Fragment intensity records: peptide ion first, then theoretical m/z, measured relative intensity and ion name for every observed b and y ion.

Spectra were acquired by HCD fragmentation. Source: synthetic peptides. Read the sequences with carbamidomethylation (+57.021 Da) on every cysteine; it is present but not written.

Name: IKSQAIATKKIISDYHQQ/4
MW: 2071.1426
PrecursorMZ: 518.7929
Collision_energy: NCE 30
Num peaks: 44
147.0764 65 y1
242.1863 30 b2
264.6606 14 b5(2+)
275.1350 30 y2
288.1323 6 y4(2+)
321.2027 8 b6(2+)
329.2183 5 b3
389.1617 3 y6(2+)
412.1939 22 y3
445.7038 6 y7(2+)
454.2455 8 y11(3+)
457.2769 10 b4
471.2926 5 b9(2+)
477.9245 11 y12(3+)
499.9715 8 b14(3+)
515.6192 8 y13(3+)
528.3140 78 b5
535.3400 29 b10(2+)
539.2983 6 y14(3+)
566.2933 14 y9(2+)
575.2573 57 y4
581.9844 5 y15(3+)
591.8821 29 b11(2+)
600.0122 19 b16(3+)
610.9951 97 y16(3+)
630.3408 16 y10(2+)
641.3981 14 b6
642.6984 13 b17(3+)
653.6935 94 y17(3+)
680.8646 41 y11(2+)
690.2842 22 y5
712.4352 6 b7
716.3832 100 y12(2+)
749.4536 5 b14(2+)
772.9252 29 y13(2+)
777.3162 75 y6
808.4437 49 y14(2+)
830.9852 8 b15(2+)
890.4003 35 y7
899.5147 5 b16(2+)
915.9891 10 y16(2+)
941.5778 5 b9
1003.4843 24 y8
1131.5793 8 y9

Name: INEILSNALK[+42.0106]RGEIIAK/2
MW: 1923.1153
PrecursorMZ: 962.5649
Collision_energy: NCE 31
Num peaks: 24
147.1128 22 y1
218.1499 39 y2
228.1343 39 b2
331.2340 21 y3
357.1768 100 b3
444.3181 8 y4
470.2609 54 b4
671.3961 8 y12(2+)
676.3882 10 b12(2+)
740.9095 40 b13(2+)
784.4802 10 y14(2+)
797.4516 11 b14(2+)
906.0229 9 y16(2+)
956.5887 9 y8
1069.6729 11 y9
1140.7100 8 y10
1254.7528 19 y11
1341.7849 51 y12
1454.8689 38 y13
1480.8118 22 b13
1567.9530 10 y14
1593.8959 22 b14
1706.9800 11 b15
1778.0171 7 b16

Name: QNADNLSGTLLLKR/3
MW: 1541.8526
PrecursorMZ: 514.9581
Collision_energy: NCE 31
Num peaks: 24
175.1190 23 y1
208.6526 2 y3(2+)
243.1088 10 b2
265.1947 11 y4(2+)
303.2139 19 y2
314.1459 3 b3
321.7367 18 y5(2+)
372.2605 12 y6(2+)
400.7713 40 y7(2+)
416.2980 52 y3
444.2873 100 y8(2+)
500.8293 43 y9(2+)
529.3820 75 y4
543.2158 14 b5
557.8508 38 y10(2+)
615.3643 50 y11(2+)
642.4661 38 y5
650.8828 41 y12(2+)
707.9042 13 y13(2+)
743.5138 15 y6
800.5353 62 y7
887.5673 71 y8
1000.6514 4 y9
1114.6942 2 y10

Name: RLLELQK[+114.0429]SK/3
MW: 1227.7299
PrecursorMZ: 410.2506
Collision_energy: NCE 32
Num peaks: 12
147.1128 5 y1
234.1448 21 y2
256.6632 1 b4(2+)
270.1924 19 b2
359.2163 2 y5(2+)
383.2765 40 b3
476.2827 37 y3
512.3191 100 b4
604.3413 11 y4
625.4032 19 b5
717.4254 5 y5
753.4617 7 b6

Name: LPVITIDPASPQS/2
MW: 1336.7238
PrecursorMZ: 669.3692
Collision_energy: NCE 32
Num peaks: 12
211.1441 10 b2
234.1084 13 y2
310.2125 32 b3
331.1612 100 y3
418.1932 10 y4
423.2966 14 b4
524.3442 14 b5
586.2831 6 y6
637.4283 4 b6
752.4553 42 b7
920.5452 9 b9
1007.5771 8 b10